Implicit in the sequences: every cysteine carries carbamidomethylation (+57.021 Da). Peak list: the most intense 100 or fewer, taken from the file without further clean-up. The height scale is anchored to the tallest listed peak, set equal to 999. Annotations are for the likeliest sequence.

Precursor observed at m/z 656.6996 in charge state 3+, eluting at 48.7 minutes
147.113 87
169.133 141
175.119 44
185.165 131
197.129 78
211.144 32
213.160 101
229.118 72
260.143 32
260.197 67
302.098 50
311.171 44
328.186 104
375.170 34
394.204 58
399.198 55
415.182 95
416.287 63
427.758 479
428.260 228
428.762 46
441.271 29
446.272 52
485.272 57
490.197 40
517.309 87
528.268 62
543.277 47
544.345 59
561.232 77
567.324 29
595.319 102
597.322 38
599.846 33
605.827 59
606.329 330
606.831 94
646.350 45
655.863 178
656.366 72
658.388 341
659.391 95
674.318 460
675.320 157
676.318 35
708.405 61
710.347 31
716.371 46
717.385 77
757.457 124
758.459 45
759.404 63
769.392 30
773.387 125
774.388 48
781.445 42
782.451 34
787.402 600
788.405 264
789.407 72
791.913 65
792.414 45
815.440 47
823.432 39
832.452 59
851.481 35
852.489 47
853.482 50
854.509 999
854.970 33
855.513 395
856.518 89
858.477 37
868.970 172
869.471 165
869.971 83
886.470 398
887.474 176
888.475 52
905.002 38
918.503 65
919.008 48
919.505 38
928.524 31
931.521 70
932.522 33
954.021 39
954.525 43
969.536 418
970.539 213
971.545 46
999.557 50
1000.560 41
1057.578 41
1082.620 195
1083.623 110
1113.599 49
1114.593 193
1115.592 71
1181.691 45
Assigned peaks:
147.113,y(1) +K
260.197,y(2) +I
416.287,y(4) +GV
544.345,y(5) +Q
658.388,y(6) +N
757.457,y(7) +V
854.509,y(8) +P
427.758,y(8)++
969.536,y(9) +D
485.272,y(9)++
1082.620,y(10) +L
1181.691,y(11) +V
854.970,y(16)++
260.143,b(2) +MK
375.170,b(3) +D
490.197,b(4) +D
561.232,b(5) +A
674.318,b(6) +I
787.402,b(7) +I
394.204,b(7)++
886.470,b(8) +V
999.557,b(9) +L
769.392,b(7)-H2O
759.404,a(7)
858.477,a(8)
169.133,int PV-CO
185.165,int IV-CO
197.129,int PV
213.160,int IV
229.118,int LD
302.098,int DDA
311.171,int PVN
328.186,int VLD
399.198,int VNQG
415.182,int DDAI
441.271,int IVLD
595.319,int PVNQGV
428.260,y(8)++ 13C
428.762,y(8)++ 13C2
659.391,y(6) 13C
675.320,b(6) 13C
676.318,b(6) 13C2
758.459,y(7) 13C
788.405,b(7) 13C
789.407,b(7) 13C2
855.513,y(8) 13C
856.518,y(8) 13C2
887.474,b(8) 13C
888.475,b(8) 13C2
970.539,y(9) 13C
971.545,y(9) 13C2
1000.560,b(9) 13C
1083.623,y(10) 13C
Leading candidate: MKDDAIIVLDPVNQGVIK
P(correct): 99%
Runners-up: none found
Molecular formula: C87H150N22O27S
Monoisotopic mass: 1967.0761 Da
Precursor error: +0.4 ppm
Share of listed intensity explained: 71%
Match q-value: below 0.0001
Order taken from the database: M1-K2, G15-V16

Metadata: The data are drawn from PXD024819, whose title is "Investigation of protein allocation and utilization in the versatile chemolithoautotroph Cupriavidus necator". The sample was prepared from Cupriavidus necator H16. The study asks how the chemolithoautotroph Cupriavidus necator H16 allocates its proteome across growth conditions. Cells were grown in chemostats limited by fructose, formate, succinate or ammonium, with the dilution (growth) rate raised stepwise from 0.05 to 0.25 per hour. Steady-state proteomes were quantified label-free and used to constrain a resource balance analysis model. Conditions of this sample: strain: H16 (DSM 428); genome: GCA_000009285.2; material: whole cells; setting: chemostat steady state; medium: minimal medium, ammonium limitation (fructose carbon source); dilution rate: 0.20 per hour. Protease for the digest: trypsin. Instrument: Q Exactive HF; fragmentation: HCD.